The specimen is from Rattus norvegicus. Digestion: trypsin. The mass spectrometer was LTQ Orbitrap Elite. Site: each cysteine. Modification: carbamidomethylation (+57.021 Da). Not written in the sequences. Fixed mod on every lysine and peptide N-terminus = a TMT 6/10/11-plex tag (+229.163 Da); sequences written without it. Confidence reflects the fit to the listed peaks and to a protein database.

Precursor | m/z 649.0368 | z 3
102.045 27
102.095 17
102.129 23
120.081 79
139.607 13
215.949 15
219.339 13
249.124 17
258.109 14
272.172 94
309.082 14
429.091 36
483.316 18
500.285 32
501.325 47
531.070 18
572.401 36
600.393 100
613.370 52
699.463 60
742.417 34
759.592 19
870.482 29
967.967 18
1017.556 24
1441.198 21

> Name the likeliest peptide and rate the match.
GLTVVQTFQELVEPR [99%]

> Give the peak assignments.
272.172 y2 | 500.285 y4 | 613.370 y5 | 742.417 y6 | 870.482 y7 | 1017.556 y8 | 501.325 b3 | 600.393 b4 | 699.463 b5 | 483.316 b3-H2O | 572.401 a4 | 249.124 internal-TF | 258.109 internal-QE | 120.081 imm F